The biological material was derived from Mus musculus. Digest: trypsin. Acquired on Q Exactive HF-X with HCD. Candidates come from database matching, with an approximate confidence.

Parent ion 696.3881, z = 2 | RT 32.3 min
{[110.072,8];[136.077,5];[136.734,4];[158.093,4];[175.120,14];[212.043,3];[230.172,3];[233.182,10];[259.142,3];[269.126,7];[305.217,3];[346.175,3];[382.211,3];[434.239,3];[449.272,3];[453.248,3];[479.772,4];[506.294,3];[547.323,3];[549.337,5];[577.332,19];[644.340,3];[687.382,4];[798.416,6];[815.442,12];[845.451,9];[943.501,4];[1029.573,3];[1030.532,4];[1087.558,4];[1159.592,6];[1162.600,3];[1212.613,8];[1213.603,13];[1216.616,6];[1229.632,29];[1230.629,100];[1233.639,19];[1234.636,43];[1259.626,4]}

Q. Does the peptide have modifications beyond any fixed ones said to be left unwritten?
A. Yes, it carries a TMTpro tag on the N-terminus.

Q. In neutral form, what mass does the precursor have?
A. 1390.762 Da, calculated as (m/z − 1.00728) × 2.

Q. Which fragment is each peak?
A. 175.120 y1 +R, 434.239 y4 +AST, 547.323 y5 +L, 815.442 y8 +PGN, 943.501 y10 +GA, 1030.532 y11 +S, 449.272 b2 +[+304.2071]-GS, 506.294 b3 +G, 577.332 b4 +A, 845.451 b7 +PGN, 1029.573 b9 +LA, 158.093 y1-NH3, 259.142 y2-NH3, 346.175 y3-NH3, 644.340 y6-NH3, 798.416 y8-NH3, 549.337 a4, 687.382 prec-H2O^2, 269.126 internal PGN, 382.211 internal PGNL, 453.248 internal PGNLA, 305.217 cleaved tag

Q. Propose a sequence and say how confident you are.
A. [+304.2071]-GSGAPGNLASTR
Reliability: secure, 99%
Alternatives: nothing close

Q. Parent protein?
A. SH3 and multiple ankyrin repeat domains protein 1 (Shank1, D3YZU1), residues 44 to 55.

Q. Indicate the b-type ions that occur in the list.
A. b2, b3, b4, b7 and b9.